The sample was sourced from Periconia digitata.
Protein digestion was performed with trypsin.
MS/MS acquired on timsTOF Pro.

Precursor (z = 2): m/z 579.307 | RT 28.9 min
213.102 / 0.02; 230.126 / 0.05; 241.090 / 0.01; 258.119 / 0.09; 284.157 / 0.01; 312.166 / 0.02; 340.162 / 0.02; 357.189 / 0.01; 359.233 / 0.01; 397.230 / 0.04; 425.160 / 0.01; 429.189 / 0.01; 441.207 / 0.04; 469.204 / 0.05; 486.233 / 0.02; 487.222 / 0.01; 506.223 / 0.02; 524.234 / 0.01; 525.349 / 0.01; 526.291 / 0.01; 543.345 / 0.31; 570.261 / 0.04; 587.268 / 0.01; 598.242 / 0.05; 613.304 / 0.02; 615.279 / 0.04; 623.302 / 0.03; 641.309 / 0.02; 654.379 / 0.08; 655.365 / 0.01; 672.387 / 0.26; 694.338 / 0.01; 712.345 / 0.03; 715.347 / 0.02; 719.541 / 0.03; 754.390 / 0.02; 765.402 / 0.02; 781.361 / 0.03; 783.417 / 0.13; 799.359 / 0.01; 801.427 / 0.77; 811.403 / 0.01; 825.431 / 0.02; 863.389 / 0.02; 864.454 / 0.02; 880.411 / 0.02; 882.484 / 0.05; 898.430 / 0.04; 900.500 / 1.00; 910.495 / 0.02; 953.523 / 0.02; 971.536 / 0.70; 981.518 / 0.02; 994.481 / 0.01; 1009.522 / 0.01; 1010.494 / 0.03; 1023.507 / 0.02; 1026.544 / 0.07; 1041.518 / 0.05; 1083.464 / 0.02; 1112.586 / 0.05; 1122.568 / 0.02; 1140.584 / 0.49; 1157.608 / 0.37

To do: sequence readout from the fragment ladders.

The precursor has m/z 579.307 and charge 2+, which gives a neutral mass of 1156.599 Da.

The y ladder begins at 19.018 (water plus a proton) and is read from the C-terminus:
y ion 543.345: +524.327 = an unresolved gap
y ion 672.387: +129.042 = E
y ion 801.427: +129.040 = E
y ion 900.500: +99.073 = V
y ion 971.536: +71.036 = A
What is left from the last y ion to MH+: 186.07 = W

The b series goes from the N-terminus, and its starting value is a proton (1.007):
b2 258.119: +257.112 = a gap, perhaps A + W, or E + Q
b3 357.189: +99.070 = V
b4 486.233: +129.044 = E
b5 615.279: +129.046 = E
b7 799.359: +184.080 = a gap, perhaps P + S
b8 898.430: +99.071 = V
Between the last b ion and the whole peptide (MH+ - H2O): 241.17 = a gap, perhaps K + L/I

Together the steps give WAVEE[184.080 Da]V[241.17 Da], with each open stretch written as its mass.

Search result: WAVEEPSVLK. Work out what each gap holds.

PS weighs 184.085, for the gap of 184.080.
LK weighs 241.179, for the gap of 241.17.
The peptide's calculated mass is 1156.613 Da.

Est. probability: 99%
Ions assigned: 230.126 is a2, 258.119 is b2, 284.157 is internal-PSV, 357.189 is b3, 486.233 is b4, 525.349 is y5-H2O, 543.345 is y5, 615.279 is b5, 654.379 is y6-H2O, 655.365 is y6-NH3, 672.387 is y6, 781.361 is b7-H2O, 783.417 is y7-H2O, 799.359 is b7, 801.427 is y7, 880.411 is b8-H2O, 882.484 is y8-H2O, 898.430 is b8, 900.500 is y8, 953.523 is y9-H2O, 971.536 is y9, 1157.608 is prec